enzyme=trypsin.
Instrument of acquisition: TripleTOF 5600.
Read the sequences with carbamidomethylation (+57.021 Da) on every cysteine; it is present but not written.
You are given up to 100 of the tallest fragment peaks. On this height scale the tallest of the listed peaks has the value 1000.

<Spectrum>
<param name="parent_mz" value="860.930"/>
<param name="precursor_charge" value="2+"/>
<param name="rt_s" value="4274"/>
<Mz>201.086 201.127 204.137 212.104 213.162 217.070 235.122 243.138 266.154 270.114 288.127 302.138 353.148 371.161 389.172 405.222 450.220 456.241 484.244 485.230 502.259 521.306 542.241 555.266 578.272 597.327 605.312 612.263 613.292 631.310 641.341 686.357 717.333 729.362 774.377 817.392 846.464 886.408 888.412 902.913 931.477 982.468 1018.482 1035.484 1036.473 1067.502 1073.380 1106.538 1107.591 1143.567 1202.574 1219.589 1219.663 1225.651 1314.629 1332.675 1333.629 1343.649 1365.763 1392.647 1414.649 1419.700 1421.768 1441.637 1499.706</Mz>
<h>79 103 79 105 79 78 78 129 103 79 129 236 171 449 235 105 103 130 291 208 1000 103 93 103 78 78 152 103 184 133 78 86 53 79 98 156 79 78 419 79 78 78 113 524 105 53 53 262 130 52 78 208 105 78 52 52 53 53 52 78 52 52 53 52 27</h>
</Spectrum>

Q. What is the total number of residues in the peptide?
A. The peptide has 16 residues.

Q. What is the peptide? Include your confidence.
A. TAESIIAFAWEPNGSK
Chance of being right: 0.99
Other contenders: n/a

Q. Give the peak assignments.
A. 631.310 (y(6)); 817.392 (y(7) +W); 888.412 (y(8) +A); 1035.484 (y(9) +F); 1106.538 (y(10) +A); 1332.675 (y(12) +II); 1419.700 (y(13) +S); 302.138 (b(3) +TAE); 389.172 (b(4) +S); 502.259 (b(5) +I); 1219.589 (b(11)); 485.230 (y(5)-NH3); 613.292 (y(6)-H2O); 1018.482 (y(9)-NH3); 1202.574 (y(11)-NH3); 371.161 (b(4)-H2O); 484.244 (b(5)-H2O); 597.327 (b(6)-H2O); 201.127 (int(SI)); 212.104 (int(PN))